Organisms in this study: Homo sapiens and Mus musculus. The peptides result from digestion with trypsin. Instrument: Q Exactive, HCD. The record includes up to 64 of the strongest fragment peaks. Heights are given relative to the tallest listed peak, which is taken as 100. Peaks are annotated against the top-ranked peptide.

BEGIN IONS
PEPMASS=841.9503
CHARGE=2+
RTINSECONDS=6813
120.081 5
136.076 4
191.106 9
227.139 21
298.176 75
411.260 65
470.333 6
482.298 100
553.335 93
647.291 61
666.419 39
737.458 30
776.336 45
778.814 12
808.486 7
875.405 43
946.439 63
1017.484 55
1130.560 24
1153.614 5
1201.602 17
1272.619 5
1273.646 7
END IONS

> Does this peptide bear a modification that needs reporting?
Yes. What should be reported: acetylation on the N-terminus and carbamidomethylation on C14.

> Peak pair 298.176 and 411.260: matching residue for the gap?
The peaks are 113.084 apart, matching leucine or isoleucine (L/I) with residue mass 113.084.

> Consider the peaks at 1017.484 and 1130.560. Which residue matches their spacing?
The spacing comes out at 113.076. That corresponds to leucine or isoleucine (L/I), residue mass 113.084.

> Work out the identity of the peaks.
647.291	y6
776.336	y7
875.405	y8
946.439	y9
1017.484	y10
1130.560	y11
1201.602	y12
227.139	b2
298.176	b3
411.260	b4
482.298	b5
553.335	b6
666.419	b7
737.458	b8
808.486	b9

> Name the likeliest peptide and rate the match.
(ac)-ALALAALAAVEPAC(cam)GSR, almost certain

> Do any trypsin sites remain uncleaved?
None present.

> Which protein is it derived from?
NEDD4 family-interacting protein 1 (NDFIP1, Q9BT67, Homo sapiens), residues 2 to 18.

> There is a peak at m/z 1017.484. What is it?
The peak at m/z 1017.484 is y10: the last 10 residues (AAVEPACGSR), charge 1+.